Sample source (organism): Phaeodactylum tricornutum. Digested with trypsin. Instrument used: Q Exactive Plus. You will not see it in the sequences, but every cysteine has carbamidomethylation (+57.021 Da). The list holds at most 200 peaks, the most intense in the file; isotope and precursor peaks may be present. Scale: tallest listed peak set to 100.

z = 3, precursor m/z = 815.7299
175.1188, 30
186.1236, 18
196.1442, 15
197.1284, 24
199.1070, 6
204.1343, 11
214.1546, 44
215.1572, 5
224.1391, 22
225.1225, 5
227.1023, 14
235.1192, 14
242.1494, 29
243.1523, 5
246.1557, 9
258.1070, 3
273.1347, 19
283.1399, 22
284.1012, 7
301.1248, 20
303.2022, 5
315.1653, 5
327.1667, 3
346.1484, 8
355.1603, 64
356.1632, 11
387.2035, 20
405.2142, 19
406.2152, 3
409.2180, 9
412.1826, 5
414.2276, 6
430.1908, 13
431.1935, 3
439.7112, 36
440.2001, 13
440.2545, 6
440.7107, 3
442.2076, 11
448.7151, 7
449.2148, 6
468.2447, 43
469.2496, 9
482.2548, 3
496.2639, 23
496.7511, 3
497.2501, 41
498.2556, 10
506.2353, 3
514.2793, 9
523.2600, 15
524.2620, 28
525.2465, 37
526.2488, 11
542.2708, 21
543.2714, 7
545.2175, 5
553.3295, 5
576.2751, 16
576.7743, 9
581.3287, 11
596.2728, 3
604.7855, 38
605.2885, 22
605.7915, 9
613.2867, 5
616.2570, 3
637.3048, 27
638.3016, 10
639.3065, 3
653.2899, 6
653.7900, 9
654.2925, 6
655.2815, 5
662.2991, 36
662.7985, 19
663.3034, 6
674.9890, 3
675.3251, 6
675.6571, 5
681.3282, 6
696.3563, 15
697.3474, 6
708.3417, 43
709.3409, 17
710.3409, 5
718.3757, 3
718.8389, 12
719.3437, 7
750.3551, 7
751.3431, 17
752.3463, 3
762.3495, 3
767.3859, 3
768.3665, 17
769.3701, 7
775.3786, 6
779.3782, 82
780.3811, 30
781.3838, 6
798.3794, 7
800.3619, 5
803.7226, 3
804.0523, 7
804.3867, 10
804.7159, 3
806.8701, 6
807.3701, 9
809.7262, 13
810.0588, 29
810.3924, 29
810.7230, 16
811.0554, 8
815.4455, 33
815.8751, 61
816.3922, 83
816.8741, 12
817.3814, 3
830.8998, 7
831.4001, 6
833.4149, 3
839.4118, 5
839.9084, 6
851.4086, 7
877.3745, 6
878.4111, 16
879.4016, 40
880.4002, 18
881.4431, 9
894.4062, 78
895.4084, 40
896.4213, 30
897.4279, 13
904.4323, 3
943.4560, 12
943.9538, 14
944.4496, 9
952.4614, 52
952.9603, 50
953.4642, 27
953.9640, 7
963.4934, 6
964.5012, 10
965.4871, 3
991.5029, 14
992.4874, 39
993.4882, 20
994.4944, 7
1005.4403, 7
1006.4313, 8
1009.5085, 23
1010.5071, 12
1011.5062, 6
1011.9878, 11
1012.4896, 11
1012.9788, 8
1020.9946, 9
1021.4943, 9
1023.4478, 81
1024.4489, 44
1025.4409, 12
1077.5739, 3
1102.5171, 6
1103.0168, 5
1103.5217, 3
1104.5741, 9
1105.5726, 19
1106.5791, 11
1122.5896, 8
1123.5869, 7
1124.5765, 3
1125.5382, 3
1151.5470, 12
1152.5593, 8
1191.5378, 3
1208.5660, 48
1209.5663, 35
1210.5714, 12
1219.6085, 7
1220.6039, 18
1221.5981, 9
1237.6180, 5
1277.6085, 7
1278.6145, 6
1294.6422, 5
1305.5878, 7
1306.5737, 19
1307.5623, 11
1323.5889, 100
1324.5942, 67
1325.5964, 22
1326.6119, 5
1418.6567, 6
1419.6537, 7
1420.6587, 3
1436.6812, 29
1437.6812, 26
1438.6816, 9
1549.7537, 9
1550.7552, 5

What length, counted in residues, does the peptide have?
Residues: 21.

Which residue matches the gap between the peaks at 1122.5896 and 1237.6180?
The difference is 115.0284, which corresponds to asparagine (N) with deamidation, residue mass 115.0269.

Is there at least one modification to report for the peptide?
Yes, modified as follows: deamidation on N10.

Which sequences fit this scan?
QLYHPEQIIN[+0.9840]GKEDAANNYAR 99%

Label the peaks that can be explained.
1323.5889: y(12)
779.3782: y(7)
1023.4478: y(9)
894.4062: y(8)
1324.5942: y(12) 13C
355.1603: int PEQ
952.4614: y(17)²⁺
952.9603: y(17)²⁺ 13C
1208.5660: y(11)
1024.4489: y(9) 13C
214.1546: a(2)
708.3417: y(6)
468.2447: int PEQI
879.4016: b(7)-NH3
895.4084: y(8) 13C
992.4874: b(8)-NH3
604.7855: y(11)²⁺
525.2465: b(4)-NH3
439.7112: b(7)-H2O²⁺
662.2991: y(12)²⁺
1209.5663: y(11) 13C
175.1188: y(1)
780.3811: y(7) 13C
1436.6812: y(13)
810.0588: precursor-NH3³⁺
810.3924: precursor-NH3³⁺ 13C
242.1494: b(2)
524.2620: b(4)-H2O
953.4642: y(17)²⁺ 13C2
637.3048: y(5)
1437.6812: y(13) 13C
1009.5085: b(8)
605.2885: y(11)²⁺ 13C
224.1391: b(2)-H2O
1325.5964: y(12) 13C2
542.2708: b(4)
993.4882: b(8)-NH3 13C
387.2035: b(3)-H2O
405.2142: b(3)
1105.5726: b(9)-NH3
1306.5737: y(12)-NH3
662.7985: y(12)²⁺ 13C
880.4002: b(7)-NH3 13C
186.1236: int GK
1220.6039: b(10)-NH3
751.3431: b(6)-NH3
768.3665: b(6)
709.3409: y(6) 13C
878.4111: b(7)-H2O
810.7230: precursor-NH3³⁺ 13C2
576.2751: y(10)²⁺
696.3563: int PEQIIN[+0.9840]
523.2600: y(4)
235.1192: int HP
943.9538: y(17)-H2O²⁺ 13C
227.1023: int PE
991.5029: b(8)-H2O
430.1908: int N[+0.9840]GKE
440.2001: b(7)-NH3²⁺
809.7262: precursor-H2O³⁺
1210.5714: y(11) 13C2
1010.5071: b(8) 13C
1151.5470: y(10)
943.4560: y(17)-H2O²⁺
718.8389: y(13)²⁺
526.2488: b(4)-NH3 13C
581.3287: int PEQII
1106.5791: b(9)-NH3 13C
1011.9878: y(18)-H2O²⁺
1012.4896: y(18)-H2O²⁺ 13C
356.1632: int PEQ 13C
1438.6816: y(13) 13C2
469.2496: int PEQI 13C
409.2180: y(3)
1021.4943: y(18)²⁺ 13C
1104.5741: b(9)-H2O
246.1557: y(2)
944.4496: y(17)-H2O²⁺ 13C2
1020.9946: y(18)²⁺
605.7915: y(11)²⁺ 13C2
576.7743: y(10)²⁺ 13C
653.7900: y(12)-NH3²⁺
1549.7537: y(14)
514.2793: a(4)
1221.5981: b(10)-NH3 13C
1152.5593: y(10) 13C
811.0554: precursor-NH3³⁺ 13C3
1122.5896: b(9)
1305.5878: y(12)-H2O
543.2714: b(4) 13C
1123.5869: b(9) 13C
994.4944: b(8)-NH3 13C2
953.9640: y(17)²⁺ 13C3
1005.4403: y(9)-H2O
448.7151: b(7)²⁺
719.3437: y(13)²⁺ 13C
1277.6085: b(11)-NH3
830.8998: y(15)-NH3²⁺
1219.6085: b(10)-H2O
1419.6537: y(13)-NH3
769.3701: b(6) 13C
750.3551: b(6)-H2O
839.9084: y(15)²⁺ 13C
781.3838: y(7) 13C2
775.3786: y(14)²⁺
831.4001: y(15)-NH3²⁺ 13C
663.3034: y(12)²⁺ 13C2
1102.5171: y(19)²⁺
653.2899: y(12)-H2O²⁺
1011.5062: b(8) 13C2
199.1070: int PE-CO
654.2925: y(12)-NH3²⁺ 13C
1278.6145: b(11)-NH3 13C
449.2148: b(7)²⁺ 13C
877.3745: y(8)-NH3
1418.6567: y(13)-H2O
839.4118: y(15)²⁺
1237.6180: b(10)
215.1572: a(2) 13C
243.1523: b(2) 13C
1550.7552: y(14) 13C
225.1225: b(2)-NH3
1294.6422: b(11)
710.3409: y(6) 13C2
315.1653: int GKE
1103.0168: y(19)²⁺ 13C
752.3463: b(6)-NH3 13C
762.3495: y(7)-NH3
406.2152: b(3) 13C
767.3859: b(13)-H2O²⁺
1191.5378: y(11)-NH3
596.2728: y(11)-NH3²⁺
1103.5217: y(19)²⁺ 13C2
258.1070: int EQ
1420.6587: y(13)-NH3 13C
431.1935: int N[+0.9840]GKE 13C
506.2353: y(4)-NH3